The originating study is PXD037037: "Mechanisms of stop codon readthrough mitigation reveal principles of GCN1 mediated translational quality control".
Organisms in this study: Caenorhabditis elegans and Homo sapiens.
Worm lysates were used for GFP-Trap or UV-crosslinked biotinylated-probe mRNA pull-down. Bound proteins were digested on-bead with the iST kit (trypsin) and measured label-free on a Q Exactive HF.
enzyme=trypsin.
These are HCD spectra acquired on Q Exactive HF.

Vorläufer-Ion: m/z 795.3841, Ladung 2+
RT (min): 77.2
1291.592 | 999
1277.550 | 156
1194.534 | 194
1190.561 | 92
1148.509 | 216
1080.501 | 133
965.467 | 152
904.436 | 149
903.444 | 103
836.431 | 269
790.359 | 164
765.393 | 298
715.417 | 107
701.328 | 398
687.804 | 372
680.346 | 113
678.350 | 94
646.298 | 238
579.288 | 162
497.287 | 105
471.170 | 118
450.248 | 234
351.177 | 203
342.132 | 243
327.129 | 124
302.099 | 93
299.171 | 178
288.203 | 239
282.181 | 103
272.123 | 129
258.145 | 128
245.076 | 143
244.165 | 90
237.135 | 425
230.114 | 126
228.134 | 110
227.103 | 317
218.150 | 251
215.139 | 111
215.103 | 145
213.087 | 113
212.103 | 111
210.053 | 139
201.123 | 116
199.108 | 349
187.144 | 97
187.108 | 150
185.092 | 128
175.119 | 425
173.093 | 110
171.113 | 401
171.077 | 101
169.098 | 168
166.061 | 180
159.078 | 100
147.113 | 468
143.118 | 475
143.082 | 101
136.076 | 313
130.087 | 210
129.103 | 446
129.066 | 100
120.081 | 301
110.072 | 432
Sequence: AVQPNDEASVEGFAR, probability 0.99
Modifications: none; Formula: C67H104N20O25; Calculated mass: 1588.7481 Da; Backbone bonds with an ion: 11 of 14; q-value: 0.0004; From protein: Nuclear pore complex protein 15 (npp-15, P34343); Neutral mass: 1588.754 Da; Peptide ends: one end was not made by the enzyme; Order not shown by the fragments: A1-V2, G12-A14
Assigned peaks: y12 at 1291.59; a2 at 143.12; y1 at 175.12; b2 at 171.11; y13-H2O++ at 701.33; Imm-F at 120.08; y7 at 765.39; y8 at 836.43; y12++ at 646.30; y4 at 450.25; y11 at 1194.53; b3 at 299.17; y5 at 579.29; y9 at 965.47; y10 at 1080.50; int ASV at 258.15; int PND at 327.13; y6 at 678.35